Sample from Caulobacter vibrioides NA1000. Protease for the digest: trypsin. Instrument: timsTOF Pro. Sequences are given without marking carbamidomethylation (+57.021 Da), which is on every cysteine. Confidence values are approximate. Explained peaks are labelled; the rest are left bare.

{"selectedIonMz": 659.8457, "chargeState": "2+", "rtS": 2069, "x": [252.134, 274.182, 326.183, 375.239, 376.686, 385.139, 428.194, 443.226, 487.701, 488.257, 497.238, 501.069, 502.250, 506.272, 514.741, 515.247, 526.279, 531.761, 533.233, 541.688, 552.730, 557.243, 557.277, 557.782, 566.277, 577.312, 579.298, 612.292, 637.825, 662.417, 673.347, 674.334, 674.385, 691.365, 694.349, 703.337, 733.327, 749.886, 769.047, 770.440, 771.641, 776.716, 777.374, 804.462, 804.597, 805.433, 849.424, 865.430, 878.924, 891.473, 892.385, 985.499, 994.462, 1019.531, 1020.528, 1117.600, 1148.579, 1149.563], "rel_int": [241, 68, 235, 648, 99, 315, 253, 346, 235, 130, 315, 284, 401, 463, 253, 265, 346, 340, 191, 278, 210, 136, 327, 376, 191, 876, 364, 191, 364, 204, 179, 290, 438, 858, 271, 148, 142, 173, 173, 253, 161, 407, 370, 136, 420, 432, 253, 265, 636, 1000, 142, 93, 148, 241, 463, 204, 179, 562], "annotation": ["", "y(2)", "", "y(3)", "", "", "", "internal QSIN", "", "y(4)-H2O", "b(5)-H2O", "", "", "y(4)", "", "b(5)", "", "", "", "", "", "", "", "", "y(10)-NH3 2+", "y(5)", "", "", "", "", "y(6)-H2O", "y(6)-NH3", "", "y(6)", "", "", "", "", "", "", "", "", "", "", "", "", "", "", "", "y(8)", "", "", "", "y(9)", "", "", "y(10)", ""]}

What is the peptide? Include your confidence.
GLEQSINAMTVR (prob. 99%)

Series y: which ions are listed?
y2, y3, y4, y5, y6, y8, y9 and y10.

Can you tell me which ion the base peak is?
The peak at m/z 891.473 is y(8): the last 8 residues (SINAMTVR), charge 1+.

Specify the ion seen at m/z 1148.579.
Ion y(10) is the peak at m/z 1148.579: the last 10 residues (EQSINAMTVR), charge 1+.